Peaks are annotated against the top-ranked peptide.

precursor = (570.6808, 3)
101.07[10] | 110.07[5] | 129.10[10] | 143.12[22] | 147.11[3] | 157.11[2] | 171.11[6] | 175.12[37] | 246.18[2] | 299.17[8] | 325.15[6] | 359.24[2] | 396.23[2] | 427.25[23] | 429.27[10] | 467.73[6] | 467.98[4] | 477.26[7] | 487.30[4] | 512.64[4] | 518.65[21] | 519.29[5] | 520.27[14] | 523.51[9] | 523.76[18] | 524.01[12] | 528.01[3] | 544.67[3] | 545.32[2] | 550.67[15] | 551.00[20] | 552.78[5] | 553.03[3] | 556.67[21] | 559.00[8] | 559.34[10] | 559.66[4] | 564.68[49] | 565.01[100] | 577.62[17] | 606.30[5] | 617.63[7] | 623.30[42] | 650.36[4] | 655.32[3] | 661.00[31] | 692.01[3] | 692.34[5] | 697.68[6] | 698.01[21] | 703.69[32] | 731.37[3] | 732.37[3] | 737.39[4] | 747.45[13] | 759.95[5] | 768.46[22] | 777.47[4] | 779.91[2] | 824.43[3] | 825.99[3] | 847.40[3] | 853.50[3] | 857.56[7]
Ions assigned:
| m/z | ion |
|---|---|
| 175.12 | y1 |
| 429.27 | y7²⁺ |
| 777.47 | y13²⁺ |
| 518.65 | y13³⁺ |
| 853.50 | b7 |
| 427.25 | b7²⁺ |
| 768.46 | b13²⁺ |
| 157.11 | y1-H2O |
| 759.95 | b13-NH3²⁺ |
| 564.68 | p-H2O³⁺ |
| 565.01 | p-NH3³⁺ |
| 101.07 | immonium Q |
Candidate peptides: {"RLRKPSDSVIVQRR": 0.60}

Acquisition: Taxon: Akkermansia muciniphila ATCC BAA-835. Conditions of this sample: strain: MucT (ATCC BAA-835); material: cells; medium: basal medium; treatment: vehicle control; time: 12 h. Proteins were digested with trypsin. How were the spectra acquired? On Orbitrap Exploris 480, using HCD.